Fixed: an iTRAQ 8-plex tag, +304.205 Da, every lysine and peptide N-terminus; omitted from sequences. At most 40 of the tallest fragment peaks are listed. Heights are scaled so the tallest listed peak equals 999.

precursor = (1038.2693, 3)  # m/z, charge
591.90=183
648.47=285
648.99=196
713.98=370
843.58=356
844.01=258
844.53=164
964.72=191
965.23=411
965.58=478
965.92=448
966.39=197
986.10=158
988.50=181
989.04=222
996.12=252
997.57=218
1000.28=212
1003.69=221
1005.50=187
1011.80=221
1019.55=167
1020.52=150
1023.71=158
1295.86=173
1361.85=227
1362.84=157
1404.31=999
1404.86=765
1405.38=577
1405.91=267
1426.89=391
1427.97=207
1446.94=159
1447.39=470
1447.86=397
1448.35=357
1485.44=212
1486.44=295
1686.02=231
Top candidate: FKGQILMPNIGYGSNKK picked at isotope +1 - moderate, 65%
Observed mass: 3111.786 Da (M+1 peak)
Marked peaks:
997.57 y3
1361.85 y7
1686.02 y10
843.58 y10^2+
965.58 y12^2+
591.90 b5^2+
1295.86 b6
648.47 b6^2+
1426.89 b7
713.98 b7^2+
986.10 b12^2+
1005.50 b13-H2O^2+
1362.84 y7 iso1
1427.97 b7 iso1

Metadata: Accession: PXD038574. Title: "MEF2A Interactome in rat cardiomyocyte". The sample comes from Rattus norvegicus. Recorded for this sample: strain: Sprague Dawley; material: primary neonatal cardiomyocytes; treatment: anti-Flag immunoprecipitation; medium: DMEM/F12 with 10% fetal bovine serum; mixed conditions: 3 Flag-MEF2A transfected and 3 non-transfected control IPs. The protease used was trypsin. MS instrument: Orbitrap Fusion | fragmentation: CID. Fragment tolerance: 0.5 m/z.